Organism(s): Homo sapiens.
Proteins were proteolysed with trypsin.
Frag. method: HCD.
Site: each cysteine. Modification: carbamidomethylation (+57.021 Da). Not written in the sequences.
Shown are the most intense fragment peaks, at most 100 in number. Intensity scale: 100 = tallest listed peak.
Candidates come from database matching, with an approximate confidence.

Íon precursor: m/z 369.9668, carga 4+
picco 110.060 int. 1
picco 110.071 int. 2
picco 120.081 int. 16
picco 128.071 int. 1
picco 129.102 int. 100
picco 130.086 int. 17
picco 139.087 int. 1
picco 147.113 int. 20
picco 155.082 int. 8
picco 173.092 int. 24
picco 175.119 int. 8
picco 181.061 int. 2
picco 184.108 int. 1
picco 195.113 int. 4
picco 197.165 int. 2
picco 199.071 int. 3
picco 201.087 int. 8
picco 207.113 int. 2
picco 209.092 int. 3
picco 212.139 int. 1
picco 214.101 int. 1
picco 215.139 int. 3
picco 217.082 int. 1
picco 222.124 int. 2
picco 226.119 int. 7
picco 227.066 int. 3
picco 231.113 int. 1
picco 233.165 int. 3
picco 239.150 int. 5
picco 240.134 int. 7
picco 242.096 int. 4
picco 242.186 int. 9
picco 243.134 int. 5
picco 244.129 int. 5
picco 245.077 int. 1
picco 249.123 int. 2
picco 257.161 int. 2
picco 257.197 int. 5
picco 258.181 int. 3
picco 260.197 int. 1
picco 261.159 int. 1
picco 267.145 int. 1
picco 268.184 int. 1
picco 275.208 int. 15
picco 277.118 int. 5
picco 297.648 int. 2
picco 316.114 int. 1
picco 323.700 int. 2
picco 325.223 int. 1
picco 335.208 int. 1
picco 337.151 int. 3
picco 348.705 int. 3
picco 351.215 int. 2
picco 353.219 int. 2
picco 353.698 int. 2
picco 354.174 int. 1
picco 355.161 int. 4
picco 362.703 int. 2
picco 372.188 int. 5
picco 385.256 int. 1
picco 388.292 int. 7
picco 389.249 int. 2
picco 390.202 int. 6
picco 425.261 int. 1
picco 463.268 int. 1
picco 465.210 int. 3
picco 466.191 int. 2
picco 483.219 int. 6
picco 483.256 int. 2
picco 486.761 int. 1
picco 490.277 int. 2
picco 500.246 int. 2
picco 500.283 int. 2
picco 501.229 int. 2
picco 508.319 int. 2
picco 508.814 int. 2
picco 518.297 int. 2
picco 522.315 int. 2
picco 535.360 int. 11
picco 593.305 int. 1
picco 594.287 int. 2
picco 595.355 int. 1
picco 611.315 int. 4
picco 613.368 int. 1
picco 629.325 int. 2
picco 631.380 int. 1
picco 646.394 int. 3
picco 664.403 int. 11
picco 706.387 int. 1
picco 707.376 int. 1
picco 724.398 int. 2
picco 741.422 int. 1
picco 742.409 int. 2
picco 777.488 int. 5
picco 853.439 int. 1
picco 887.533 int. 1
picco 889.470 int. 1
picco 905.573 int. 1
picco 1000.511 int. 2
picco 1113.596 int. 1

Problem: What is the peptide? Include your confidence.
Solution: AEDKQKLEFLKK, 0.99

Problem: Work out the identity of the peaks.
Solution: imm(F) at 120.081 | y1-H2O at 129.102 | y1-NH3 at 130.086 | y1 at 147.113 | a2 at 173.092 | b2 at 201.087 | y2-H2O at 257.197 | y2-NH3 at 258.181 | y4^2 at 268.184 | y2 at 275.208 | b3 at 316.114 | y5-H2O^2 at 323.700 | int. DKQ at 372.188 | int. KQK at 385.256 | y3 at 388.292 | y6^2 at 389.249 | int. LEF at 390.202 | int. DKQK at 500.283 | int. EDKQ at 501.229 | y8-H2O^2 at 508.319 | y8-NH3^2 at 508.814 | int. KLEF at 518.297 | y4 at 535.360 | b10-NH3^2 at 593.305 | y5-H2O at 646.394 | y5 at 664.403 | y6 at 777.488

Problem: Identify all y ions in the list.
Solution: y1, y2, y3, y4, y5 and y6.